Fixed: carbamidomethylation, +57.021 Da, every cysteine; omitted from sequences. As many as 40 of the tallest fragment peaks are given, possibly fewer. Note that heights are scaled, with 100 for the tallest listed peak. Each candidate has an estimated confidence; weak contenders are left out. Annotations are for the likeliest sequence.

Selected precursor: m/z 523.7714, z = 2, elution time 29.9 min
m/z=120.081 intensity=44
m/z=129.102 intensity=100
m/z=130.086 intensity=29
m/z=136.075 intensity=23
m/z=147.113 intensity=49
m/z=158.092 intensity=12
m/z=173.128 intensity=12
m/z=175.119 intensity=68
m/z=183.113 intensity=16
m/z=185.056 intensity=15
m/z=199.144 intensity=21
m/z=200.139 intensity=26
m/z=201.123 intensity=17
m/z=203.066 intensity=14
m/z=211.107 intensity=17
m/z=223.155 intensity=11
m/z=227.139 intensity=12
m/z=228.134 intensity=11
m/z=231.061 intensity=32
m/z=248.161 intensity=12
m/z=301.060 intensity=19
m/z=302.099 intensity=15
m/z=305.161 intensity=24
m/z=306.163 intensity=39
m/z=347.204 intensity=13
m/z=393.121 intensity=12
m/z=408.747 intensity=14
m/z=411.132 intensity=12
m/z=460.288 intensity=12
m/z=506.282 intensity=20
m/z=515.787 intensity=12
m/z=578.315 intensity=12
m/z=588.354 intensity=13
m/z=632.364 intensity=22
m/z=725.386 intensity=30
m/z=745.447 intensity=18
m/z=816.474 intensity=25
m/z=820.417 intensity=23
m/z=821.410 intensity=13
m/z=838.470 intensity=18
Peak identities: [(129.102, "y1-H2O"), (130.086, "y1-NH3"), (147.113, "y1"), (203.066, "a2"), (231.061, "b2"), (302.099, "b3"), (408.747, "y7^2"), (632.364, "y5"), (745.447, "y6")]
Ranked matches: {"DDALDKIEK": 0.99}
Calculated monoisotopic mass: 1045.5292 Da
Mass error: -0.9 ppm
Explained intensity: 32%
Organism: Dicentrarchus labrax

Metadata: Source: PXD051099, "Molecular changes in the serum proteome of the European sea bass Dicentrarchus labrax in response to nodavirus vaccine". The analysed material came from Dicentrarchus labrax. Sample details: material: blood serum. Digestion of the proteins employed trypsin. MS used: Orbitrap Exploris 480.